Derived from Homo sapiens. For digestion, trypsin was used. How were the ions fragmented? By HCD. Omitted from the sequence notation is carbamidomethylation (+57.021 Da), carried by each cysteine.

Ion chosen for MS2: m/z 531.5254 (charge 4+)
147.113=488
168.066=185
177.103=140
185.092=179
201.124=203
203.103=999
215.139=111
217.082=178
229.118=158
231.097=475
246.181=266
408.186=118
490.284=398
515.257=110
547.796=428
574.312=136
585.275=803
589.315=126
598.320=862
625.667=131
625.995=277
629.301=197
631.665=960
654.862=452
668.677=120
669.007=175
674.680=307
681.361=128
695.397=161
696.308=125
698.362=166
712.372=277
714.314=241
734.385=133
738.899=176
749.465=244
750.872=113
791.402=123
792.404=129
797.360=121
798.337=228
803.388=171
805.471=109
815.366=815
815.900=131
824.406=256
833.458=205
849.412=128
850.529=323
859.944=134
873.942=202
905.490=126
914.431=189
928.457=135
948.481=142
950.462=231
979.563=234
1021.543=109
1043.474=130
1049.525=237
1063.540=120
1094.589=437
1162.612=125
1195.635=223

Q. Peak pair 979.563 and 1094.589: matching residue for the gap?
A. Taking the difference yields 115.026, in agreement with aspartate (D), residue mass 115.027.

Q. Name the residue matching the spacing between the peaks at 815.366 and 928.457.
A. Gap: 113.091 | Match: leucine or isoleucine (L/I) | Residue mass: 113.084

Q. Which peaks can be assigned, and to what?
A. y1 +K = 147.11, y2 +V = 246.18, y6 = 749.47, y8 +ET = 979.56, y8(2+) = 490.28, y9 +D = 1094.59, y9(2+) = 547.80, y10 +T = 1195.64, y10(2+) = 598.32, y11(2+) +L = 654.86, y12(2+) +D = 712.37, y16(3+) = 631.67, y17(3+) +E = 674.68, b2 +TE = 231.10, b4 +QR = 515.26, b5 +N = 629.30, b7 +AD = 815.37, b7(2+) = 408.19, b8 +L = 928.46, y10-H2O(2+) = 589.32, b7-H2O = 797.36, b7-NH3 = 798.34, a2 = 203.10, int DL-CO = 201.12, int LT = 215.14, int TD = 217.08, int DL = 229.12

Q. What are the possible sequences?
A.
  TEQRNADLTDETSRLFVK	very strong

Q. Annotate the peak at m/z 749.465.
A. Identity of m/z 749.465: y6 - the last 6 residues (SRLFVK), charge 1+.

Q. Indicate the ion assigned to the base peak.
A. What appears at m/z 203.103 is a2, namely the first 2 residues (TE), charge 1+, minus CO.